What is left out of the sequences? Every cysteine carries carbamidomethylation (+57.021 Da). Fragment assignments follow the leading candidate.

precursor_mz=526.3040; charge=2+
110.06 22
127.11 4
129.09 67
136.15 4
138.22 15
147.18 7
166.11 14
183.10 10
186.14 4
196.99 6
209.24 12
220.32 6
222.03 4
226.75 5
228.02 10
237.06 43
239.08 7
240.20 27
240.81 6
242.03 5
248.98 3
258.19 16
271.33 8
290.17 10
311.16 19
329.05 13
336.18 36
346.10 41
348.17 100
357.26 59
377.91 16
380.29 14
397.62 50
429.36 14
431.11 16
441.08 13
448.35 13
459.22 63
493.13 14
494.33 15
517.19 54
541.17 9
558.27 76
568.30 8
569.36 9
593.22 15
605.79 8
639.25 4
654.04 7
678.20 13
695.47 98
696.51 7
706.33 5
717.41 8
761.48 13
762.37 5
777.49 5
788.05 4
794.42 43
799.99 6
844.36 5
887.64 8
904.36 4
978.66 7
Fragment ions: 346.10 y3, 459.22 y4, 558.27 y5, 695.47 y6, 348.17 y6++, 794.42 y7, 397.62 y7++, 258.19 b2, 357.26 b3, 494.33 b4, 593.22 b5, 706.33 b6, 541.17 y5-NH3, 777.49 y7-NH3, 240.20 b2-H2O, 329.05 a3 or y3-NH3, 517.19 precursor-H2O++, 110.06 imm H, 696.51 y6 M+1
ID: EKVHVIGNR
Conf.: 99%
PTMs: none | Calculated monoisotopic mass: 1050.5934 Da | Precursor error: +0.0 ppm | Share of listed intensity explained: 58% | Cleavages seen: 5 of 8 | Precursor neutral mass: 1050.593 Da | Order taken from the database: E1-K2, G7-R9

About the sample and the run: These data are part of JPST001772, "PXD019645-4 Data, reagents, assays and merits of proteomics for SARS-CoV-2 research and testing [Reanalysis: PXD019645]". Digest: trypsin. Run on Orbitrap Fusion Lumos. Expect fragment mass errors of up to 0.5 m/z.